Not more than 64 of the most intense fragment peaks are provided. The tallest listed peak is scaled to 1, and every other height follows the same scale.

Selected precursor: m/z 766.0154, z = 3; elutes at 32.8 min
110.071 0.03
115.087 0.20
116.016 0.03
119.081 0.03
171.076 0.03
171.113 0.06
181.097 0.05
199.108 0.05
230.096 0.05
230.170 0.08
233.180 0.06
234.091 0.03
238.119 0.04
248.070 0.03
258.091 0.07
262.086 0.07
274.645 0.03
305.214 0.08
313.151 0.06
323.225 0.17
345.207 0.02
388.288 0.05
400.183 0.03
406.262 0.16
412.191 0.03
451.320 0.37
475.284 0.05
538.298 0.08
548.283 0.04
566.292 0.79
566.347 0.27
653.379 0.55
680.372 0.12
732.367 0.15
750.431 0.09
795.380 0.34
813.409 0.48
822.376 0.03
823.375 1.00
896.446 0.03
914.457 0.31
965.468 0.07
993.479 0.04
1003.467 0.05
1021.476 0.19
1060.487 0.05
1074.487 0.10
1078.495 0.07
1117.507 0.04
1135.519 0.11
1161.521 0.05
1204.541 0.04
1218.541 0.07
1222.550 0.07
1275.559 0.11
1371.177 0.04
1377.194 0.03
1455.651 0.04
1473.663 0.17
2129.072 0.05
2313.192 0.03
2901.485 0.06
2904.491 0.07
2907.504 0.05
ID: [+304.2071]-TC[+57.0215]PC[+57.0215]PTGGSC[+57.0215]TC[+57.0215]SDK[+304.2071] (high)
Chemical formula: C78[13C]14H152N22[15N]4O33S4
Calculated monoisotopic mass: 2295.0249 Da
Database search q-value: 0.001
From protein: Metallothionein-3 (Mt3, P37361)
Protein positions: 5-19
Species: Rattus norvegicus
Specificity: one end was not made by the enzyme
Order not fixed by the main ion series: P3-C4, P5-T6
Annotation:
110.071 0.03 [n/a]
115.087 0.20 [n/a]
116.016 0.03 [n/a]
119.081 0.03 [n/a]
171.076 0.03 [n/a]
171.113 0.06 [int. PT-CO]
181.097 0.05 [int. PT-H2O]
199.108 0.05 [int. PT]
230.096 0.05 [int. C[+57.0215]P-CO]
230.170 0.08 [n/a]
233.180 0.06 [n/a]
234.091 0.03 [int. C[+57.0215]T-CO]
238.119 0.04 [n/a]
248.070 0.03 [int. SC[+57.0215]]
258.091 0.07 [int. C[+57.0215]P]
262.086 0.07 [int. C[+57.0215]T]
274.645 0.03 [n/a]
305.214 0.08 [intact tag]
313.151 0.06 [int. PTGG]
323.225 0.17 [n/a]
345.207 0.02 [n/a]
388.288 0.05 [n/a]
400.183 0.03 [int. PTGGS]
406.262 0.16 [b(1)]
412.191 0.03 [n/a]
451.320 0.37 [y(1)]
475.284 0.05 [n/a]
538.298 0.08 [a(2)]
548.283 0.04 [b(2)-H2O]
566.292 0.79 [b(2)]
566.347 0.27 [y(2)]
653.379 0.55 [y(3)]
680.372 0.12 [n/a]
732.367 0.15 [n/a]
750.431 0.09 [n/a]
795.380 0.34 [a(4)]
813.409 0.48 [y(4)]
822.376 0.03 [n/a]
823.375 1.00 [b(4)]
896.446 0.03 [y(5)-H2O]
914.457 0.31 [y(5)]
965.468 0.07 [n/a]
993.479 0.04 [a(6)]
1003.467 0.05 [b(6)-H2O]
1021.476 0.19 [b(6)]
1060.487 0.05 [b(7)-H2O]
1074.487 0.10 [y(6)]
1078.495 0.07 [b(7)]
1117.507 0.04 [b(8)-H2O]
1135.519 0.11 [b(8)]
1161.521 0.05 [y(7)]
1204.541 0.04 [b(9)-H2O]
1218.541 0.07 [y(8)]
1222.550 0.07 [b(9)]
1275.559 0.11 [y(9)]
1371.177 0.04 [n/a]
1377.194 0.03 [n/a]
1455.651 0.04 [y(11)-H2O]
1473.663 0.17 [y(11)]
2129.072 0.05 [n/a]
2313.192 0.03 [n/a]
2901.485 0.06 [n/a]
2904.491 0.07 [n/a]
2907.504 0.05 [n/a]

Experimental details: This sample is of Rattus norvegicus origin. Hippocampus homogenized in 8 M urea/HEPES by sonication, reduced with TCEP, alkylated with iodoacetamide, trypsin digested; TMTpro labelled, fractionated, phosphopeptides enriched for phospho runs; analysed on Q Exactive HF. The sample: material: hippocampus; time: young adult (8 weeks old at start); tmt mix: ethanol gavage and water gavage rats; fraction: 22. The proteins were cleaved with trypsin. The experiment used Q Exactive HF as its mass spectrometer.